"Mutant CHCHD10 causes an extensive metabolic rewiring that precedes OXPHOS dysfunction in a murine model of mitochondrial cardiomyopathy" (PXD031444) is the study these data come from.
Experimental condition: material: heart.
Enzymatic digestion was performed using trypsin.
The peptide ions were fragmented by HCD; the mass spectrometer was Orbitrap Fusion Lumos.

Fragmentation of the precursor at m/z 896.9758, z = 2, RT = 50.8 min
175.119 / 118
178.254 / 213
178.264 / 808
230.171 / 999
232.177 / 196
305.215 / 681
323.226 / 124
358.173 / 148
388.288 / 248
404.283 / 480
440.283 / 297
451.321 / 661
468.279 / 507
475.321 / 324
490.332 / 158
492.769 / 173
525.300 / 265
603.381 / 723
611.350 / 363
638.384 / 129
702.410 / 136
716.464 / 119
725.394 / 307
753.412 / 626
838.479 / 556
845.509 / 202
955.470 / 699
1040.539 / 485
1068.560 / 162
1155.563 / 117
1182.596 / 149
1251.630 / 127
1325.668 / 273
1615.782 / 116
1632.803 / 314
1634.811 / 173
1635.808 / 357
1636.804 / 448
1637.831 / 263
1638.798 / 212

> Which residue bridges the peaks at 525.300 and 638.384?
The two peaks differ by 113.084; this matches leucine or isoleucine (L/I), residue mass 113.084.

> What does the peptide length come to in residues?
10 residues long.

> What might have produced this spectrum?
{"(+304.21)-YGLDSDLNC(+57.02)K(+304.21)": "99%"}

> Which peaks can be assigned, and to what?
305.215: cleaved tag | 440.283: a1 | 451.321: y1 | 468.279: b1 | 525.300: b2 | 611.350: y2 | 638.384: b3 | 725.394: y3 | 753.412: b4 | 838.479: y4 | 955.470: b6 | 1040.539: y6 | 1068.560: b7 | 1155.563: y7 | 1182.596: b8 | 1251.630: y8-17 | 1325.668: y9

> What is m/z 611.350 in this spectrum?
The ion observed at m/z 611.350 is y2. It represents the last 2 residues (CK), charge 1+.